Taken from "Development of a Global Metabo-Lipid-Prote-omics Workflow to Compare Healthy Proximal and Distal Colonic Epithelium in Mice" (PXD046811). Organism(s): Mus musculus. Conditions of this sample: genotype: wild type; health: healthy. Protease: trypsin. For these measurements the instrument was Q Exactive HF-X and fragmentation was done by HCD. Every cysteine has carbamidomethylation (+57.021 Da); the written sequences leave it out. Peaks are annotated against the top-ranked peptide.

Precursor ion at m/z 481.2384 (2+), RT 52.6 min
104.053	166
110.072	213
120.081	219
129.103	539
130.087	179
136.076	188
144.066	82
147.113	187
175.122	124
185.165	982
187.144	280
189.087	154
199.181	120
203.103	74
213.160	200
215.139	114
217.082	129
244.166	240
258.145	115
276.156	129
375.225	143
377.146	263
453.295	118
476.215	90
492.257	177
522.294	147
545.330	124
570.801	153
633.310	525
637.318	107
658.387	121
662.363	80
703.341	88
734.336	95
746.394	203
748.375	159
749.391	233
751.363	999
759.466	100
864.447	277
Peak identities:
ion	m/z
y1-H2O	129.10
y2	244.17
y1	147.11
y1-NH3	130.09
M immonium	104.05
y6	658.39
Proposed peptide: GDMDVTVPK, fairly confident, 85% / PDNIM(+15.99)VEK, doubtful, 5%
The fragments do not clearly separate these candidates.
Elemental formula: C40H68N10O15S | Precursor mass error: +3.8 ppm | Intensity explained: 17% | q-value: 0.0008 | Protein match: AHNAK nucleoprotein (Ahnak, E9Q616) | Organism: Mus musculus | Residues the ladder does not order: G1-M3, D4-V7